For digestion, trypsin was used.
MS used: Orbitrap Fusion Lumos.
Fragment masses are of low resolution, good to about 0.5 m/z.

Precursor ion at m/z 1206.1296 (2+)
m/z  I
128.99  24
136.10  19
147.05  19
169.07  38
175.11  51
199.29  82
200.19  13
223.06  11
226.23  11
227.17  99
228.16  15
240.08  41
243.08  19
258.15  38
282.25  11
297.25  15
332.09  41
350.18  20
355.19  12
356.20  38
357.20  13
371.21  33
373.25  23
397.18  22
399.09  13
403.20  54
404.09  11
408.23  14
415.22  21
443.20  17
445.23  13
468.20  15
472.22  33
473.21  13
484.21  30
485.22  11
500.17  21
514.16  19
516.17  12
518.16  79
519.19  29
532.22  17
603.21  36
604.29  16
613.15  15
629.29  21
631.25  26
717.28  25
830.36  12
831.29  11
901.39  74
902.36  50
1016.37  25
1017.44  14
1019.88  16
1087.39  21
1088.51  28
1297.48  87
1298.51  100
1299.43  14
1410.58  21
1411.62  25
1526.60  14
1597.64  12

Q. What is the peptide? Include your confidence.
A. LLEQPAYADLPIADALNAELDR - almost certain

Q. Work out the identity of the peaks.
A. 136.10 -> immonium Y | 175.11 -> y1+ | 199.29 -> a2+ | 227.17 -> b2+ | 356.20 -> b3+ | 357.20 -> b3+ isotope | 403.20 -> y3+ | 404.09 -> y3+ isotope | 484.21 -> b4+ | 485.22 -> b4+ isotope | 514.16 -> y4-H2O+ | 532.22 -> y4+ | 603.21 -> y5+ | 604.29 -> y5+ isotope | 717.28 -> y6+ | 830.36 -> y7+ | 901.39 -> y8+ | 902.36 -> y8+ isotope | 1016.37 -> y9+ | 1017.44 -> y9+ isotope | 1087.39 -> y10+ | 1297.48 -> y12+ | 1410.58 -> y13+